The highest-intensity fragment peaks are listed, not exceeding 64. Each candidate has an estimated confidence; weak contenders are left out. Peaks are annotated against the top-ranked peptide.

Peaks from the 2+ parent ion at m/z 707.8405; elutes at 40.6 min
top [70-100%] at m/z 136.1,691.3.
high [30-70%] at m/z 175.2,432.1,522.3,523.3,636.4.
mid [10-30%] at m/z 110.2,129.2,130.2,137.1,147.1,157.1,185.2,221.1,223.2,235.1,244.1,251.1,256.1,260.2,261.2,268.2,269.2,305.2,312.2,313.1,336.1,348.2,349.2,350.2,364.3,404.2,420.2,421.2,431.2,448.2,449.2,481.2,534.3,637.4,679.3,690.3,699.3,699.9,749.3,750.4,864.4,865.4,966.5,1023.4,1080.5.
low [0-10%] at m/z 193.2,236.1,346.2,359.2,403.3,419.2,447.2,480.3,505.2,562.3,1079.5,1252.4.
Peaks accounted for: y1 175.2, y2 312.2, y4 522.3, y5 636.4, y6 749.3, y7 864.4, y10 1079.5, b2 221.1, b3 336.1, y1-H2O 157.1, b5-H2O 432.1, a9 865.4, immonium H 110.2
Candidate: YGDGGTDINPLHR - confident
Calculated monoisotopic mass: 1413.6637 Da; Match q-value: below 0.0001

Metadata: Sample: Salmonella phage SPN3US. Sample conditions: material: cells; medium: M9CA medium with glucose. Proteolytic enzyme: trypsin. Spectrometer: Orbitrap Fusion Lumos. MS2 resolution: low (0.5 m/z tolerance).